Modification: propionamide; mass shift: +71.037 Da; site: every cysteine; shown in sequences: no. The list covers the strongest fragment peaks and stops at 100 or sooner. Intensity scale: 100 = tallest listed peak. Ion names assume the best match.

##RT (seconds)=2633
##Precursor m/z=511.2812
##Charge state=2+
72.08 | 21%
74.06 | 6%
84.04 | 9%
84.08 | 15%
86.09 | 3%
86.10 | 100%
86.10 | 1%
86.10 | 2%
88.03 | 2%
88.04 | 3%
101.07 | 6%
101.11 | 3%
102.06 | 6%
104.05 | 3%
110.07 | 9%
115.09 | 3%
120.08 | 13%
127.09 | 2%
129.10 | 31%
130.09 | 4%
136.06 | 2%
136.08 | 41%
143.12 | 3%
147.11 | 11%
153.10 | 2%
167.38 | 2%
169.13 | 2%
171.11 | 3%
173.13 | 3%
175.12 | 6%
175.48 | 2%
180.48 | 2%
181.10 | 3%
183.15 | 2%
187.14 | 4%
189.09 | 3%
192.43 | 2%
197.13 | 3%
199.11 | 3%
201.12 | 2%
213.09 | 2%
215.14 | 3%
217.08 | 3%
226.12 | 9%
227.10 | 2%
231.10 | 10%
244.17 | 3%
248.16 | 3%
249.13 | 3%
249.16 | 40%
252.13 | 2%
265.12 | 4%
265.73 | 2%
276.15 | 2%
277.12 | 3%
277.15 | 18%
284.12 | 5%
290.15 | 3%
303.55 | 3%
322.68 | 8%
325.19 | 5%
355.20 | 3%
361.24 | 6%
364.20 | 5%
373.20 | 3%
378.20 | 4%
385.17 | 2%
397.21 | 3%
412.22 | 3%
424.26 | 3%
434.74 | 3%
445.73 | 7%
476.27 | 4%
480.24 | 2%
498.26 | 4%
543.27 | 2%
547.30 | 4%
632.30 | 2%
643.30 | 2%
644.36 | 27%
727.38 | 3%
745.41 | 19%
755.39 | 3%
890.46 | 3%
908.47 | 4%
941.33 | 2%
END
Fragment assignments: immonium T at 74.06 | immonium K-NH3 at 84.08 | immonium L/I at 86.10 | immonium D at 88.04 | immonium K at 101.11 | y(1)-H2O at 129.10 | y(1)-NH3 at 130.09 | immonium Y at 136.08 | y(1) at 147.11 | internal TP-CO at 171.11 | internal TP-H2O at 181.10 | internal LT-CO at 187.14 | internal LT-H2O at 197.13 | internal TP at 199.11 | internal LT at 215.14 | y(2) at 248.16 | a(2) at 249.16 | internal YT at 265.12 | b(2) at 277.15 | internal PAD at 284.12 | y(6)++ at 322.68 | y(3) at 361.24 | y(7)-H2O++ at 364.20 | y(7)++ at 373.20 | b(3) at 378.20 | internal TPAD at 385.17 | y(8)-H2O++ at 445.73 | y(4) at 476.27 | internal PADLT at 498.26 | y(5) at 547.30 | b(6)-H2O at 643.30 | y(6) at 644.36 | y(7)-H2O at 727.38 | y(7) at 745.41 | y(8)-H2O at 890.46 | y(8) at 908.47
Peptide call: IYTPADLTK (confidence 0.99)
Elemental formula: C47H76N10O15
Theoretical neutral mass: 1020.5492 Da
Backbone bonds with an ion: 8 of 8
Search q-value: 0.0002
Cleavage: one end was not made by the enzyme
Order not shown by the fragments: none

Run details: This one is from Bos taurus. Recorded for this sample: strain: German Holstein; material: kidney cortex and medulla; medium: total mixed ration, 15% crude protein. Peptides were produced with trypsin as the protease. The instrument used was Q Exactive HF.